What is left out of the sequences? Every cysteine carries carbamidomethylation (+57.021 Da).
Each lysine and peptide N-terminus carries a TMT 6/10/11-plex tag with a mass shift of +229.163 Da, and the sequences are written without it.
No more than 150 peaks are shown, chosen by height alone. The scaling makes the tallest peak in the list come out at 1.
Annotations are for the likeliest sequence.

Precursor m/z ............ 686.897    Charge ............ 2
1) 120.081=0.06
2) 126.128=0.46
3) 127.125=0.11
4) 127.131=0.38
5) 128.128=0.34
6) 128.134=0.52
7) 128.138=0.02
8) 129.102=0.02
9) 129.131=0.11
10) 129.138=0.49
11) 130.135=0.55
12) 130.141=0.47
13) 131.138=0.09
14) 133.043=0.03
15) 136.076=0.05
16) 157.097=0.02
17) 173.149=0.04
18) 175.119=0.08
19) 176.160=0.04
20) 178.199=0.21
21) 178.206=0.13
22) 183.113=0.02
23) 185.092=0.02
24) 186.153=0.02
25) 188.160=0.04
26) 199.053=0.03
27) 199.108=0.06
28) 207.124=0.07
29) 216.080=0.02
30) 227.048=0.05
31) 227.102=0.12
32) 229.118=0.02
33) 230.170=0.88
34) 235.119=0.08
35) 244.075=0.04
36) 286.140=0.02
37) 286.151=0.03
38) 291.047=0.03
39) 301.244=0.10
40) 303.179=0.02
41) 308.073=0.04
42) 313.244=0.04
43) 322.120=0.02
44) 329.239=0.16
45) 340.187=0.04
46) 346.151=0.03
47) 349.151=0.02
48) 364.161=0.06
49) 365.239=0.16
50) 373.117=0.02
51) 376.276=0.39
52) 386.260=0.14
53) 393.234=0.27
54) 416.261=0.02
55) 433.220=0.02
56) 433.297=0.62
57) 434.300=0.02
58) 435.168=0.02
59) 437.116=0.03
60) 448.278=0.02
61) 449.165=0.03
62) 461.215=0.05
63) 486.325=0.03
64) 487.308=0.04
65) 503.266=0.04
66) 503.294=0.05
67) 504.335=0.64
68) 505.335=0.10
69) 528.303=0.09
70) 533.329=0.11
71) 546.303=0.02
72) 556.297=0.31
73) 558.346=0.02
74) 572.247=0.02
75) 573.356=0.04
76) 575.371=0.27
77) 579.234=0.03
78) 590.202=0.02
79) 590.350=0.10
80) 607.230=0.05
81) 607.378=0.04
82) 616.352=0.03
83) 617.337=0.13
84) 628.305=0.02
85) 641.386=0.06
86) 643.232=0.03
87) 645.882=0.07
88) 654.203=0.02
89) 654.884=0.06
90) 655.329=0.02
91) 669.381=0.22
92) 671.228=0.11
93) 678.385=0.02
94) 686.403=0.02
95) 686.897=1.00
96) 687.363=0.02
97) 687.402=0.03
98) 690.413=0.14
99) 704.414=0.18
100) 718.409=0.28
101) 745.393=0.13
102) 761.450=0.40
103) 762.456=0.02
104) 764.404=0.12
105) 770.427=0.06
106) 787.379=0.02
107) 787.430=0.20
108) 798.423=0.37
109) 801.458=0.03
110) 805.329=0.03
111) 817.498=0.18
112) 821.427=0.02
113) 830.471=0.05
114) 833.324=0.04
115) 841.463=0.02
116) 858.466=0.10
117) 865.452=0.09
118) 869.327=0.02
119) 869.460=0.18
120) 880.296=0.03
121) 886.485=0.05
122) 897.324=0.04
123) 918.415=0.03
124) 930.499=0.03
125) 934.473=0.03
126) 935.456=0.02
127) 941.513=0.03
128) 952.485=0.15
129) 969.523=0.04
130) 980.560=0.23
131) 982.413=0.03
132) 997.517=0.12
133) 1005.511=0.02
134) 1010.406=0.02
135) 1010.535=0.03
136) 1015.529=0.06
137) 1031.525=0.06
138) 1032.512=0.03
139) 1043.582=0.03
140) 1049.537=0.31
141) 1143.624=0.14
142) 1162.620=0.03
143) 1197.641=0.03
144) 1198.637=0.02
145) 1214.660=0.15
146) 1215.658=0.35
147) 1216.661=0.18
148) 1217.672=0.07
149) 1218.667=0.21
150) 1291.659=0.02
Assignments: 376.28 = y1 +K | 504.34 = y2 +Q | 575.37 = y3 +A | 704.41 = y4 +E | 817.50 = y5 +L | 980.56 = y6 +Y | 393.23 = b1 +Y | 556.30 = b2 +Y | 669.38 = b3 +L | 798.42 = b4 +E | 869.46 = b5 +A | 997.52 = b6 +Q | 486.33 = y2-H2O | 487.31 = y2-NH3 | 558.35 = y3-NH3 | 686.40 = y4-H2O | 365.24 = a1 | 528.30 = a2 | 641.39 = a3 | 770.43 = a4 | 841.46 = a5 | 969.52 = a6 | 678.39 = parent-NH3(2+) | 686.90 = parent(2+) | 136.08 = immonium Y | 230.17 = tag ion | 126.13 = reporter ion | 127.13 = reporter ion | 127.13 = reporter ion | 128.13 = reporter ion | 128.13 = reporter ion | 128.14 = reporter ion | 129.13 = reporter ion | 129.14 = reporter ion | 130.14 = reporter ion | 130.14 = reporter ion | 131.14 = reporter ion | 505.34 = y2+i | 687.40 = parent(2+)+i
Suggested sequence: YYLEAQK
Confidence: 0.99
Formula: C59[13C]8H103N11[15N]2O17 | Calculated monoisotopic mass: 1371.7804 Da | Bond coverage: 6 of 6 | Species: Mus musculus

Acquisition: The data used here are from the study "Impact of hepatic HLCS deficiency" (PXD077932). The sample was prepared from Mus musculus. Sample conditions: run type: fraction series; material: liver; genotype: Hlcs floxed; time: 24 h fasted; tmt mix: eGFP-injected control and iCre-injected Hlcs liver knockout; fraction: 7. The enzyme used for digestion was trypsin. These are HCD spectra acquired on Orbitrap Fusion Lumos.